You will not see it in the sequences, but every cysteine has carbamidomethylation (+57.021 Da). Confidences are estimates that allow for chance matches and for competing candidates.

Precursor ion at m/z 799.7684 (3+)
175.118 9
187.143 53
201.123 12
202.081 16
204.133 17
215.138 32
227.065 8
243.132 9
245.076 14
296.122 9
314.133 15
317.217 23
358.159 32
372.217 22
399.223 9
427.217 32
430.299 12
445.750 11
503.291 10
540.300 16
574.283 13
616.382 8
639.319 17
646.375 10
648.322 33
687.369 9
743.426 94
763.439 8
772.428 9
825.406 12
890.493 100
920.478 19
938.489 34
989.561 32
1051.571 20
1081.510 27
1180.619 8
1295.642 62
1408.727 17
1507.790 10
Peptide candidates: {"TLTAVHDSILEDLVFPSEIIGK": "99%"}
PTMs: none
Theoretical neutral mass: 2396.2839 Da
Mass error: -0.2 ppm
Intensity explained: 87%
Bond coverage: 13 of 21
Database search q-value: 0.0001
Protein: 40S ribosomal protein S7 (TRIADDRAFT_63335, B3S2P5)
Residues: 119-140
Order taken from the database: T1-L2, T3-S8, S17-E18, G21-K22
Fragment annotation:
890.493 y8
743.426 y7
1295.642 b12
187.143 a2
938.489 b9
648.322 b12 2+
989.561 y9
358.159 int LED
427.217 int PSEI
215.138 b2
317.217 y3
372.217 y7 2+
1051.571 b10
920.478 b9-H2O
204.133 y2
1408.727 b13
639.319 b12-H2O 2+
540.300 int PSEII
314.133 int PSE
245.076 int ED
825.406 b8
430.299 y4
201.123 int SI
445.750 y8 2+
1507.790 b14
646.375 y6
243.132 int LE
296.122 int PSE-H2O
227.065 int ED-H2O
1180.619 b11

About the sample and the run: This one is from Trichoplax sp. H2. Sample conditions: material: whole animals. Protease: trypsin. Run on Q Exactive, fragmented with HCD.